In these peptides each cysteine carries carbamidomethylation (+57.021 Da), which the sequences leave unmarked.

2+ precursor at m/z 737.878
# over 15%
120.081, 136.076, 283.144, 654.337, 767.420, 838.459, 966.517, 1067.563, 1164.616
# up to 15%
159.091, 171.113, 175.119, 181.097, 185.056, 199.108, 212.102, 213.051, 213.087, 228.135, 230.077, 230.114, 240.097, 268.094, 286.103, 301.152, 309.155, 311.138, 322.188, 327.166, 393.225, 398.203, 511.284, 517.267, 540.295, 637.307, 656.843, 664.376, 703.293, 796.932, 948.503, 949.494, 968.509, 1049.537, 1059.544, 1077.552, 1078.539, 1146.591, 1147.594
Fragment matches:
175.119 → y1
322.188 → y2
393.225 → y3
540.295 → y4
654.337 → y5
767.420 → y6
838.459 → y7
966.517 → y8
1067.563 → y9
1164.616 → y10
311.138 → b2
949.494 → y8-NH3
1147.594 → y10-NH3
283.144 → a2
171.113 → int PT-CO
181.097 → int PT-H2O
199.108 → int PT
212.102 → int TQ-H2O
228.135 → int LN
230.114 → int TQ
301.152 → int TQA
309.155 → int PTQ-H2O
327.166 → int PTQ
398.203 → int PTQA
120.081 → imm. F
136.076 → imm. Y
Sequence: YFPTQALNFAFR (secure, 99%)
Mods: none; Chemical formula: C72H99N17O17; Monoisotopic mass: 1473.7405 Da; Protein match: ADP/ATP translocase (SMACR_08176, A0A8S8ZKH8); Protein positions: 87-98; Species: Sordaria macrospora

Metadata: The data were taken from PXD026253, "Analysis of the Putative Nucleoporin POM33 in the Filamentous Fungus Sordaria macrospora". The sample comes from Sordaria macrospora. Recorded for this sample: material: mycelium; medium: biomalt maize medium (BMM), liquid; time: 3 days growth; extract: anti-TagRFP-T pulldown, in-gel tryptic digest. The proteins underwent trypsin digestion. Measured on Q Exactive HF. Where isotope peaks gave a fragment's charge, it was converted to its singly charged m/z.